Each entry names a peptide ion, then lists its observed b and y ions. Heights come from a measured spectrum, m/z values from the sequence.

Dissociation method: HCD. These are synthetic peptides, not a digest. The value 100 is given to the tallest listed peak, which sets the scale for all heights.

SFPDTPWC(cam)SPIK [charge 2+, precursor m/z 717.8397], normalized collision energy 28
147.113   2.0% y1
235.108   7.0% b2
357.250   2.0% y3
444.226   3.0% y7++
444.282   3.0% y4
494.750   6.0% y8++
548.235   1.0% b5
600.790   100.0% y10++
604.312   3.0% y5
674.324   2.0% y11++
790.392   4.0% y6
887.444   37.0% y7
988.492   13.0% y8
1103.519   8.0% y9
1200.572   23.0% y10

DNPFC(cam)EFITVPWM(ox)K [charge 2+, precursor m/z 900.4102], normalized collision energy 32
147.113   2.0% y1
230.077   14.0% b2
294.148   17.0% y2
327.130   7.0% b3
474.198   4.0% b4
480.228   5.0% y3
577.280   100.0% y4
634.229   2.0% b5
676.349   8.0% y5
763.272   3.0% b6
777.396   11.0% y6
785.875   5.0% y12++
890.480   6.0% y7
910.340   5.0% b7
1023.424   2.0% b8
1037.549   7.0% y8
1166.591   4.0% y9
1326.622   7.0% y10
1473.691   2.0% y11

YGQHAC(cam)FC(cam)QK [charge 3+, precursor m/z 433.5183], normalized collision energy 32
147.113   20.0% y1
221.092   5.0% b2
243.608   3.0% b4++
275.171   12.0% y2
279.127   1.0% b5++
359.142   3.0% b6++
371.654   2.0% y5++
435.202   26.0% y3
475.702   100.0% y7++
486.210   4.0% b4
539.732   1.0% y8++
557.247   3.0% b5
568.242   65.0% y9++
582.270   24.0% y4
717.277   4.0% b6
742.301   34.0% y5
813.338   55.0% y6
864.346   2.0% b7
950.397   22.0% y7

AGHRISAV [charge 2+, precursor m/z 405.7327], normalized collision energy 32
118.086   65.0% y1
129.066   14.0% b2
189.123   33.0% y2
211.617   20.0% b4++
266.125   14.0% b3
268.159   21.0% b5++
276.155   27.0% y3
311.675   100.0% b6++
341.703   94.0% y6++
347.193   34.0% b7++
370.214   50.0% y7++
422.226   52.0% b4
535.310   18.0% b5
545.341   68.0% y5
622.342   67.0% b6
682.399   47.0% y6
693.379   53.0% b7
739.421   44.0% y7

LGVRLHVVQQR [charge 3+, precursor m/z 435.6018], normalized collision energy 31
171.113   3.0% b2
175.119   8.0% y1
303.178   6.0% y2
315.190   2.0% y5++
338.716   39.0% b6++
383.720   2.0% y6++
388.250   17.0% b7++
426.282   3.0% b4
431.236   35.0% y3
437.785   3.0% b8++
440.262   1.0% y7++
501.814   2.0% b9++
518.312   4.0% y8++
530.305   61.0% y4
539.366   3.0% b5
567.846   11.0% y9++
596.357   100.0% y10++
629.373   25.0% y5
676.425   39.0% b6
766.432   2.0% y6
775.494   3.0% b7
874.562   1.0% b8

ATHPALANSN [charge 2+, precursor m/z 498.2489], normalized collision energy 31
133.061   100.0% y1
173.092   3.0% b2
220.093   69.0% y2
296.166   4.0% b6++
310.151   68.0% b3
331.685   9.0% b7++
334.136   6.0% y3
388.706   6.0% b8++
407.204   4.0% b4
432.222   8.0% b9++
478.241   32.0% b5
591.325   79.0% b6
662.362   72.0% b7
776.405   53.0% b8
863.437   22.0% b9